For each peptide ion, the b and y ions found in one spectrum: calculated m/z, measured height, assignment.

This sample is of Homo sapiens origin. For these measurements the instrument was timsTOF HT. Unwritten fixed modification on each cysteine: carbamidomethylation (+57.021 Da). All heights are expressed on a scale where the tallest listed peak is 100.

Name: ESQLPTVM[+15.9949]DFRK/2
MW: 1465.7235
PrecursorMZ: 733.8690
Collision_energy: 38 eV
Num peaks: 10
345.140 30 b(3)
450.282 62 y(3)
458.225 100 b(4)
555.277 56 b(5)
565.309 30 y(4)
712.345 39 y(5)
811.413 38 y(6)
912.461 47 y(7)
1009.514 77 y(8)
1122.598 34 y(9)

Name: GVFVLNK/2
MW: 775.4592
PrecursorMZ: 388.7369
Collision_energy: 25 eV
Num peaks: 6
261.156 40 y(2)
374.240 72 y(3)
403.234 14 b(4)
473.308 28 y(4)
620.377 100 y(5)
719.445 14 y(6)

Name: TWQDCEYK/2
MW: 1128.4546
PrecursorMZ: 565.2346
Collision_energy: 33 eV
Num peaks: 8
288.134 25 b(2)
310.176 24 y(2)
416.193 21 b(3)
439.219 22 y(3)
599.249 77 y(4)
714.276 69 y(5)
842.335 100 y(6)
1028.414 40 y(7)

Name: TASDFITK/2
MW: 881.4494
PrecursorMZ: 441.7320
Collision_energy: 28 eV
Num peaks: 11
248.160 16 y(2)
260.124 12 b(3)
361.245 11 y(3)
375.151 13 b(4)
508.313 39 y(4)
522.219 10 b(5)
623.340 29 y(5)
635.304 9 b(6)
710.372 100 y(6)
736.351 9 b(7)
781.409 58 y(7)

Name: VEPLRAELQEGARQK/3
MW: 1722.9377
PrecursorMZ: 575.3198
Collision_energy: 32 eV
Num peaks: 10
398.222 38 b(7)^2+
408.720 100 y(7)^2+
431.272 98 y(3)
559.331 47 y(5)
688.374 66 y(6)
699.894 77 y(12)^2+
748.421 73 y(13)^2+
795.436 40 b(7)
1165.621 38 b(10)
1293.680 45 b(12)

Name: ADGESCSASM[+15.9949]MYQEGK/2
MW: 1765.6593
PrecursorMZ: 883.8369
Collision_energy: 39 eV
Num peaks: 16
333.177 66 y(3)
373.135 97 b(4)
461.235 100 y(4)
620.198 53 b(6)
624.299 80 y(5)
755.339 97 y(6)
778.267 95 b(8)
865.299 72 b(9)
902.375 53 y(7)
989.407 90 y(8)
1060.444 56 y(9)
1147.476 59 y(10)
1306.438 49 b(12)
1307.506 39 y(11)
1394.538 61 y(12)
1563.540 71 b(14)

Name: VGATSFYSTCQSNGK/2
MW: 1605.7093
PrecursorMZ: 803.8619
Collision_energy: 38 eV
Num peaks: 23
204.134 20 y(2)
228.134 42 b(3)
318.177 30 y(3)
329.182 19 b(4)
405.209 97 y(4)
416.214 36 b(5)
533.268 26 y(5)
563.282 37 b(6)
693.298 45 y(6)
726.346 59 b(7)
794.346 61 y(7)
813.378 19 b(8)
881.378 100 y(8)
914.425 16 b(9)
1044.442 51 y(9)
1191.510 42 y(10)
1202.515 15 b(11)
1278.542 23 y(11)
1289.547 14 b(12)
1379.590 17 y(12)
1450.627 25 y(13)
1460.611 19 b(14)
1507.648 13 y(14)

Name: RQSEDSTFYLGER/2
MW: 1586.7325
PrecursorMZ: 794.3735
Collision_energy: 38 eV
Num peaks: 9
361.183 85 y(3)
501.242 68 b(4)
616.269 38 b(5)
637.330 44 y(5)
804.348 100 b(7)
951.417 47 b(8)
972.479 53 y(8)
1284.585 53 b(11)
1303.580 44 y(11)

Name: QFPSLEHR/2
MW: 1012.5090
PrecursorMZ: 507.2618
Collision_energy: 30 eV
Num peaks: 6
312.178 21 y(2)
441.220 30 y(3)
554.305 40 y(4)
641.337 67 y(5)
738.389 100 y(6)
885.458 59 y(7)

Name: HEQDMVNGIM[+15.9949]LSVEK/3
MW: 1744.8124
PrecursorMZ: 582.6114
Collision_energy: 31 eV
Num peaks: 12
267.109 83 b(2)
361.691 69 y(6)^2+
462.256 100 y(4)
510.194 40 b(4)
575.340 63 y(5)
641.235 60 b(5)
722.375 46 y(6)
740.303 54 b(6)
835.459 26 y(7)
854.346 62 b(7)
892.481 34 y(8)
911.368 41 b(8)